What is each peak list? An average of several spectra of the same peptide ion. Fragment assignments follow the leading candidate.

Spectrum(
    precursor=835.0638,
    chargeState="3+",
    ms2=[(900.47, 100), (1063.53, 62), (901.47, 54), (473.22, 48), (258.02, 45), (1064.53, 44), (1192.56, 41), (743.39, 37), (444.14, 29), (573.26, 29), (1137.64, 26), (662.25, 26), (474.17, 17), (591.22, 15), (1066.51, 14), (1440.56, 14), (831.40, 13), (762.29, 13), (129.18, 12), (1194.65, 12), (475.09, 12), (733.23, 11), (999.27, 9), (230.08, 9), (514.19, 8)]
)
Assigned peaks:
444.14 → b5-H2O
473.22 → y4
474.17 → y4 isotope
662.25 → b7-H2O
900.47 → y9
901.47 → y9 isotope
1063.53 → y10
1064.53 → y10 isotope
1192.56 → y11
1440.56 → b14
Best hit: SGDSDMSVAYGIQEYASAVVQAVR
Estimated confidence: tentative

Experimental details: Sample species: Zea mays. Spectra were acquired by HCD fragmentation. Low-resolution MS/MS; allow 0.5 m/z on fragment masses.